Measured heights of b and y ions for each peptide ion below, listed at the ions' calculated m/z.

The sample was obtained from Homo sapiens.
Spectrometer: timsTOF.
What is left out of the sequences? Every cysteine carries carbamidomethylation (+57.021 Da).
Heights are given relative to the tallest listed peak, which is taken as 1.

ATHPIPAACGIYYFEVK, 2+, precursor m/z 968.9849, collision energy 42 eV
[
310.151|1.00 b3
407.204|0.87 b4
520.288|0.70 b5
522.292|0.27 y4
688.378|0.62 b7
919.445|0.93 b9
1627.819|0.18 y14
]

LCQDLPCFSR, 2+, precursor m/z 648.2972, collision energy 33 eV
[
262.151|0.15 y2
274.122|0.19 b2
402.181|0.12 b3
409.219|0.11 y3
517.208|0.38 b4
569.250|0.17 y4
630.292|0.15 b5
666.303|1.00 y5
779.387|0.55 y6
887.375|0.11 b7
894.414|0.08 y7
1022.472|0.33 y8
1182.503|0.12 y9
]

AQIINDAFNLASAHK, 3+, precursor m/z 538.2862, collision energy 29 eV
[
200.103|0.29 b2
284.172|0.35 y2
313.187|0.32 b3
313.685|0.56 y6 2+
355.209|0.32 y3
370.706|0.17 y7 2+
426.271|0.10 b4
442.241|0.20 y4
444.240|0.43 y8 2+
479.759|0.41 y9 2+
513.278|0.88 y5
537.272|0.43 y10 2+
540.314|0.25 b5
594.294|0.55 y11 2+
626.362|0.52 y6
650.836|0.42 y12 2+
655.341|0.18 b6
707.378|1.00 y13 2+
726.378|0.29 b7
740.405|0.25 y7
771.407|0.16 y14 2+
887.473|0.75 y8
958.510|0.17 y9
987.489|0.31 b9
1073.537|0.11 y10
1100.573|0.10 b10
1187.580|0.16 y11
1300.664|0.10 y12
]

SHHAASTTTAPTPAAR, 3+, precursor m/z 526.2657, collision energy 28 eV
[
317.193|0.23 y3
362.157|0.15 b3
414.246|0.60 y4
433.194|0.39 b4
447.707|0.79 b9 2+
483.225|0.74 b10 2+
515.294|0.46 y5
531.752|0.60 b11 2+
591.263|0.29 b6
612.346|1.00 y6
683.383|0.69 y7
692.311|0.45 b7
784.431|0.47 y8
793.359|0.30 b8
894.406|0.40 b9
965.444|0.78 b10
]

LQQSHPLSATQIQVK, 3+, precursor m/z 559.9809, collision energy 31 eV
[
242.150|0.59 b2
246.181|0.60 y2
346.180|0.72 b6 2+
370.208|0.46 b3
374.240|0.56 y3
446.238|0.31 b8 2+
457.241|0.53 b4
487.324|0.20 y4
532.280|1.00 b10 2+
542.822|0.48 y10 2+
594.299|0.55 b5
596.309|0.75 b11 2+
611.351|0.58 y11 2+
615.382|0.31 y5
654.867|0.49 y12 2+
691.352|0.46 b6
716.430|0.62 y6
718.896|0.62 y13 2+
782.926|0.91 y14 2+
787.467|0.26 y7
804.436|0.14 b7
874.499|0.38 y8
891.468|0.49 b8
962.505|0.27 b9
987.583|0.20 y9
1063.553|0.14 b10
1084.636|0.67 y10
1191.612|0.28 b11
1221.695|0.41 y11
1308.727|0.23 y12
]

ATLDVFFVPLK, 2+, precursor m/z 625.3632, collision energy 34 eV
[
260.197|0.27 y2
286.176|0.36 b3
357.250|1.00 y3
401.203|0.55 b4
456.318|0.50 y4
500.271|0.24 b5
603.386|0.39 y5
647.340|0.28 b6
750.455|0.71 y6
794.408|0.08 b7
849.523|0.32 y7
964.550|0.49 y8
1077.634|0.13 y9
1178.682|0.21 y10
]